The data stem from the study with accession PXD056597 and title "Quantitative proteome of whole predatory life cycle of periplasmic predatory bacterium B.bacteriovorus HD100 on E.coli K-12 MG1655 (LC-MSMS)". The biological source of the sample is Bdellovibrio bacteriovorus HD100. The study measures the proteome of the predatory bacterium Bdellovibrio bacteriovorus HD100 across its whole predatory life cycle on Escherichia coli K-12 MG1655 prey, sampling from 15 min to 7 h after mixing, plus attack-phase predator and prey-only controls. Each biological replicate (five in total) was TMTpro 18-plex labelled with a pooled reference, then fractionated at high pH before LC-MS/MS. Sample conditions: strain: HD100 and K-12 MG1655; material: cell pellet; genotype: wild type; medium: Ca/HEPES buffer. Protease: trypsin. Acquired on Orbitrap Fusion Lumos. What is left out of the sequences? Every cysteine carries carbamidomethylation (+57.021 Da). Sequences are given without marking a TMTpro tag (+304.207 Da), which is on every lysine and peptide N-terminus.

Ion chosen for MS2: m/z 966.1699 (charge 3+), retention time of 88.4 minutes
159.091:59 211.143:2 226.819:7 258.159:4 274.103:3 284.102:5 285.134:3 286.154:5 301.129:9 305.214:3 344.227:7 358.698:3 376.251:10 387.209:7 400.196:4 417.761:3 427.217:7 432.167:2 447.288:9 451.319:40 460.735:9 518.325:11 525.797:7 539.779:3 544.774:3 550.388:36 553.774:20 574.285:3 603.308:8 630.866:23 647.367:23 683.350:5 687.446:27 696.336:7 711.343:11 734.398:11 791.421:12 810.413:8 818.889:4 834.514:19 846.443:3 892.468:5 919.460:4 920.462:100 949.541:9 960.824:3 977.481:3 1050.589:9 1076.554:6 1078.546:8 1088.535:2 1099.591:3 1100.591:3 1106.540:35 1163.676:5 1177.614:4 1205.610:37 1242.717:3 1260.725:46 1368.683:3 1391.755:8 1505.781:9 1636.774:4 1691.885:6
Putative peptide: AAAESGEWVWNMPLTDFHVK
Probability: 99%
Close rivals: nothing close
Molecular formula: C121[13C]14H200N28[15N]4O36S; Monoisotopic mass: 2895.4875 Da; Intensity explained: 84%; From protein: Probable cytosol aminopeptidase (pepA, Q6MH10); Residues: 404-423; Species: Bdellovibrio bacteriovorus; Stretches of unproven order: W10-N11
Peaks accounted for: 159.091 -> imm(W) | 211.143 -> int(PL) | 258.159 -> int(WV-CO) | 274.103 -> int(ESG) | 285.134 -> int(FH) | 286.154 -> int(WV) | 301.129 -> int(WN) | 305.214 -> tag ion | 344.227 -> y3^2 | 376.251 -> b1 | 400.196 -> int(VWN) | 417.761 -> y4^2 | 427.217 -> int(PLTD) | 432.167 -> int(WNM) | 447.288 -> b2 | 451.319 -> y1 | 518.325 -> b3 | 525.797 -> y6^2 | 550.388 -> y2 | 574.285 -> int(PLTDF) | 630.866 -> y8^2 | 647.367 -> b4 | 687.446 -> y3 | 711.343 -> int(PLTDFH) | 734.398 -> b5 | 791.421 -> b6 | 834.514 -> y4 | 846.443 -> y11^2 | 892.468 -> a7 | 920.462 -> b7 | 949.541 -> y5 | 1050.589 -> y6 | 1078.546 -> a8 | 1088.535 -> b8-H2O | 1106.540 -> b8 | 1163.676 -> y7 | 1177.614 -> a9 | 1205.610 -> b9 | 1242.717 -> y8-H2O | 1260.725 -> y8 | 1391.755 -> y9 | 1636.774 -> b12 | 1691.885 -> y11